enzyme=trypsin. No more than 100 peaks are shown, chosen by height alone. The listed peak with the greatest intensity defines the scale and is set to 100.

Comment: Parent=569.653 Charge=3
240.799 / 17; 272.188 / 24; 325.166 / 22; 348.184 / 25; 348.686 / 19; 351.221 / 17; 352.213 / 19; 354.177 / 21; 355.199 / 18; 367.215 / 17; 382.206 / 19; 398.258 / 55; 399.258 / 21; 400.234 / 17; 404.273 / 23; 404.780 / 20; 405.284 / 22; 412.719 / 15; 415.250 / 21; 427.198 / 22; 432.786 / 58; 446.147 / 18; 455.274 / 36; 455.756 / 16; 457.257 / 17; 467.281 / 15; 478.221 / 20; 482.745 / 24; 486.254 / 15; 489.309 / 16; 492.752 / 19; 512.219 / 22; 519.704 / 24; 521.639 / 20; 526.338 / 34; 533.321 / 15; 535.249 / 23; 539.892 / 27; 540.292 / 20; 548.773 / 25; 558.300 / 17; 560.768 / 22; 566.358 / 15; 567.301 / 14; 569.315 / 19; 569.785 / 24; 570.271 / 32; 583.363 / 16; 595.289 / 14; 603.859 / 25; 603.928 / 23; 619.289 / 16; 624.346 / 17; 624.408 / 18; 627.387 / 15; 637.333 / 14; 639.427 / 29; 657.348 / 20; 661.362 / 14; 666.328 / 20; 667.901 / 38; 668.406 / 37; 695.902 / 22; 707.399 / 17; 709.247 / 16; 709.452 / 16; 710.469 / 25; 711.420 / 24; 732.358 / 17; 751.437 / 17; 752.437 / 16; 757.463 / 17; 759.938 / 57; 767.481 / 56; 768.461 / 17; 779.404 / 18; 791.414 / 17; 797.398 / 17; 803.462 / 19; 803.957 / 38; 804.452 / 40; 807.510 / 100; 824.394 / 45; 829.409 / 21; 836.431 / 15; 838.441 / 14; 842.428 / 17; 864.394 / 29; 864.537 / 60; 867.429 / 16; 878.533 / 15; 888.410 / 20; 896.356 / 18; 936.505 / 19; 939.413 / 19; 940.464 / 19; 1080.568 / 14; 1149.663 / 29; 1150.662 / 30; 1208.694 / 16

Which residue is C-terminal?
Residue: lysine (K).

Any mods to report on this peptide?
Yes. Modification list: carbamidomethylation on K5.

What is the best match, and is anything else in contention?
TSPSK[+57.0215]PSSAPALKPGPK (probable)

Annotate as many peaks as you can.
526.34	y5
558.30	b5
637.33	b6-H2O
639.43	y6
667.90	y13 2+
668.41	y13 2+ iso1
710.47	y7
711.42	y14 2+
751.44	y15-NH3 2+
759.94	y15 2+
803.46	y16 2+
807.51	y8
829.41	b8
878.53	y9
1149.66	y12
1150.66	y12 iso1

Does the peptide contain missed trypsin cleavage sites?
No.